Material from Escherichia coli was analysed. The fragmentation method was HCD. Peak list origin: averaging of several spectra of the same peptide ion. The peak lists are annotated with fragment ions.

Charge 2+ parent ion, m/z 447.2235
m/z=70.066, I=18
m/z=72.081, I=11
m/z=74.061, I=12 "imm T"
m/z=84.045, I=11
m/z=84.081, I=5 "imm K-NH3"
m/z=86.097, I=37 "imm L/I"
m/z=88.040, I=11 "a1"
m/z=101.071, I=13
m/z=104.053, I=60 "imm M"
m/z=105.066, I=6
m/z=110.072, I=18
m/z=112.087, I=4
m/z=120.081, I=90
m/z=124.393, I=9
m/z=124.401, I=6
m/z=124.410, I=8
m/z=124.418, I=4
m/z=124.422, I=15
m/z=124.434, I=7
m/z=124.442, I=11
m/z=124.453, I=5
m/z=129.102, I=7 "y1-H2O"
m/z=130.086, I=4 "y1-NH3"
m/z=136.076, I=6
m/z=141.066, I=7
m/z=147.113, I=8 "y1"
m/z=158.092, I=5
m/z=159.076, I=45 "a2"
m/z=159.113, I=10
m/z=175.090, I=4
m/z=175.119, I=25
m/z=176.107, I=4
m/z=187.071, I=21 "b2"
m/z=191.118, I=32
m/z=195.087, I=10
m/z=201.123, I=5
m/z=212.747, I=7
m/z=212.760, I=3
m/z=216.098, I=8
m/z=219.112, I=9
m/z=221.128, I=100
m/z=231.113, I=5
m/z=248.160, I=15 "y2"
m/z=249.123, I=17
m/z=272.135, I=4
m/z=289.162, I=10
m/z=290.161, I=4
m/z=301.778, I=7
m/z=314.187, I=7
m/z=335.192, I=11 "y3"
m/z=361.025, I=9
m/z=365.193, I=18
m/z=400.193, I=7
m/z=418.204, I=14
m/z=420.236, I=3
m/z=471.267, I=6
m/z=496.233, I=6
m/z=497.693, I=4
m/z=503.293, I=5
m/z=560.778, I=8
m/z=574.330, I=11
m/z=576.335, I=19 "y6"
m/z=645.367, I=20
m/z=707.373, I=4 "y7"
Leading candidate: DAMGALSTK
Match confidence: 99%
Not ruled out: n/a
Bond coverage: 5 of 8
From protein: 3-oxoacyl-[acyl-carrier-protein] synthase 1 (fabB, P0A953)
Position in protein: 202-210
Order not fixed by the main ion series: D1-A2, G4-L6